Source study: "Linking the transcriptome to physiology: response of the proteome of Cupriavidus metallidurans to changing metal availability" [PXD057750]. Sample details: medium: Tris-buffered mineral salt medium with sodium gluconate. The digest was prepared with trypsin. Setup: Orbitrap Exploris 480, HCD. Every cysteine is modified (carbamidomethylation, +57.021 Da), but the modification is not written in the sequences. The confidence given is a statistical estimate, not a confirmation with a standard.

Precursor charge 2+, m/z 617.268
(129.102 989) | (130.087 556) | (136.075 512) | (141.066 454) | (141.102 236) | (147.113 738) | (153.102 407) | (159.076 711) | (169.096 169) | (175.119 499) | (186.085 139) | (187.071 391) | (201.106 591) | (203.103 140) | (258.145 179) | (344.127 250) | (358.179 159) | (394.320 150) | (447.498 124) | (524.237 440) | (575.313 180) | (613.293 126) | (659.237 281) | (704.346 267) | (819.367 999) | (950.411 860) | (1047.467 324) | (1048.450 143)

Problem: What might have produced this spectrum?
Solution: GEPMDEADLEK
Confidence: very strong, 99%

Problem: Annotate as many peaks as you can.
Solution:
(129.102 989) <y1-H2O> | (130.087 556) <y1-NH3> | (136.075 512) <?> | (141.066 454) <?> | (141.102 236) <?> | (147.113 738) <y1> | (153.102 407) <?> | (159.076 711) <a2> | (169.096 169) <?> | (175.119 499) <?> | (186.085 139) <?> | (187.071 391) <b2> | (201.106 591) <?> | (203.103 140) <?> | (258.145 179) <y2-H2O> | (344.127 250) <PMD internal> | (358.179 159) <?> | (394.320 150) <?> | (447.498 124) <?> | (524.237 440) <y9++> | (575.313 180) <?> | (613.293 126) <?> | (659.237 281) <b6> | (704.346 267) <y6> | (819.367 999) <y7> | (950.411 860) <y8> | (1047.467 324) <y9> | (1048.450 143) <?>